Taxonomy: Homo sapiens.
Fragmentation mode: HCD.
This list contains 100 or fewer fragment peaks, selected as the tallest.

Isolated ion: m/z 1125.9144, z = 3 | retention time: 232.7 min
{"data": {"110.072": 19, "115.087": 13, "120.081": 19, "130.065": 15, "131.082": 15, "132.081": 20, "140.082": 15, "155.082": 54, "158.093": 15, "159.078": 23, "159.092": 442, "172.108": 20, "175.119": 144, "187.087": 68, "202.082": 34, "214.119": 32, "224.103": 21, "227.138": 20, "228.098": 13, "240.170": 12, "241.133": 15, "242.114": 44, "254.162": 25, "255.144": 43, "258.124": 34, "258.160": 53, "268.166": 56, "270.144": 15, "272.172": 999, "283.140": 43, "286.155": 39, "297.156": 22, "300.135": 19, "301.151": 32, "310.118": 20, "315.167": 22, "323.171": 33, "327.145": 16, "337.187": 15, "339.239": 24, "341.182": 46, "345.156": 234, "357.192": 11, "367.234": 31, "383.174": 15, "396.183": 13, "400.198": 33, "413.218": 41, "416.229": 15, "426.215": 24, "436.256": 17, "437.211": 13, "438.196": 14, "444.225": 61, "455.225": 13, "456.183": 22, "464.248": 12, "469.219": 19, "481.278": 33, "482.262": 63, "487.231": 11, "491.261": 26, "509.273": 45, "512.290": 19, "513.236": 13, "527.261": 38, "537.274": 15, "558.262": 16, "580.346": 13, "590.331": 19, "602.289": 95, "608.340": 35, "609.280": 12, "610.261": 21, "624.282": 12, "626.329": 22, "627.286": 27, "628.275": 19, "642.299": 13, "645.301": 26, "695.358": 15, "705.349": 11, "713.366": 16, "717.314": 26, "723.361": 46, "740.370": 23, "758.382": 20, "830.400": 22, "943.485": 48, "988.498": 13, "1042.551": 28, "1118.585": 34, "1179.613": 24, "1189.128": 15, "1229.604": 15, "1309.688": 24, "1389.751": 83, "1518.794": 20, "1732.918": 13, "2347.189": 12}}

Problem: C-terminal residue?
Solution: It is arginine (R).

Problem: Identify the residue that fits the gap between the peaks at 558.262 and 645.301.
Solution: For a gap of 87.039, the match is serine (S), with residue mass 87.032.

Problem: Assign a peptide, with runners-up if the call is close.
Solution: SAWVNSLPGSPGLVDYTLEPLHVLLDSQDPR
Match confidence: firm, 99%
Other possibilities: none in contention

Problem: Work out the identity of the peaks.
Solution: 175.12 -> y1; 272.17 -> y2; 602.29 -> y5; 717.31 -> y6; 830.40 -> y7; 943.49 -> y8; 1042.55 -> y9; 1179.61 -> y10; 1389.75 -> y12; 1518.79 -> y13; 1732.92 -> y15; 1189.13 -> y21^2+; 1309.69 -> y24^2+; 159.08 -> b2; 345.16 -> b3; 444.23 -> b4; 558.26 -> b5; 645.30 -> b6; 758.38 -> b7; 158.09 -> y1-NH3; 254.16 -> y2-H2O; 255.14 -> y2-NH3; 327.15 -> b3-H2O; 426.22 -> b4-H2O; 627.29 -> b6-H2O; 628.28 -> b6-NH3; 740.37 -> b7-H2O; 131.08 -> a2; 416.23 -> a4; 155.08 -> PG internal; 202.08 -> NS internal; 214.12 -> VN internal; 224.10 -> PGS-H2O internal; 242.11 -> PGS internal; 258.12 -> AW internal; 258.16 -> WV-CO internal; 268.17 -> LPG internal; 283.14 -> VNS-H2O internal; 286.16 -> WV internal; 297.16 -> NSL-H2O internal; 301.15 -> VNS internal; 315.17 -> NSL internal; 357.19 -> AWV internal; 367.23 -> PGLV internal; 400.20 -> WVN internal; 482.26 -> PGLVD internal; 487.23 -> WVNS internal; 509.27 -> PGSPGL internal; 110.07 -> imm H; 159.09 -> imm W

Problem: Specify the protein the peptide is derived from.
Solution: Perforin-1 (PRF1, P14222), residues 326 to 356.

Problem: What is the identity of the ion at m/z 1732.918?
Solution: m/z: 1732.918 | Ion: y15 | Description: the last 15 residues (TLEPLHVLLDSQDPR), charge 1+